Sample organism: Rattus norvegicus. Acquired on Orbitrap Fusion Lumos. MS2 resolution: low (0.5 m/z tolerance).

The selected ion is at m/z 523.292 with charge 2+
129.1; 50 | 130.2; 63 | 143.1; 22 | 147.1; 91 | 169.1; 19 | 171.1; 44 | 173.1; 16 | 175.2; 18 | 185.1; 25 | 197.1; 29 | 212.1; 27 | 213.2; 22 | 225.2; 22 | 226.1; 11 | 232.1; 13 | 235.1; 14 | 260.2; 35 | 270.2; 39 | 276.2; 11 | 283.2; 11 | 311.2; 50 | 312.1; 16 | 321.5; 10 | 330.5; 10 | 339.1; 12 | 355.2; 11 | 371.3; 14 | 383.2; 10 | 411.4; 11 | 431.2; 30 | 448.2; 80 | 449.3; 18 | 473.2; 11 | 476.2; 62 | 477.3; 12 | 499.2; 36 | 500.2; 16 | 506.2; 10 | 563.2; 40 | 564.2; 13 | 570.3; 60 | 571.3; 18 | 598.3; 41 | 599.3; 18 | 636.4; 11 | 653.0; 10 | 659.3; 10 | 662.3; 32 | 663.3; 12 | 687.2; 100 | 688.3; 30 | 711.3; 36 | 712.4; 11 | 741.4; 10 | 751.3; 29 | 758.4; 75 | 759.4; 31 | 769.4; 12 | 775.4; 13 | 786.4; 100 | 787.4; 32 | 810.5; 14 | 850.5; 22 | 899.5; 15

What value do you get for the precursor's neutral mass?
Subtract 1.00728 from the m/z and multiply the result by 2: 1044.569 Da.

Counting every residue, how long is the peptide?
The peptide has 9 residues.

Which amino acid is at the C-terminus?
Lysine, K.

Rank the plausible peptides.
(-nh3)-QLNHPNVIK
Probability: 0.99

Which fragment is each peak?
y1-H2O 129.1; y1 147.1; a2 197.1; b2 225.2; y2 260.2; a3 311.2; b3 339.1; y7²⁺ 411.4; y4 473.2; b4 476.2; b4 13C 477.3; y5 570.3; y5 13C 571.3; a6 659.3; b6 687.2; b6 13C 688.3; b7-NH3 769.4; b7 786.4; b7 13C 787.4; b8 899.5

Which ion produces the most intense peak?
The ion at m/z 786.4 is b7, corresponding to the first 7 residues (QLNHPNV), charge 1+.

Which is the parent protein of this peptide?
Serine/threonine-protein kinase Nek7 (Nek7, D3ZBE5), residues 88 to 96.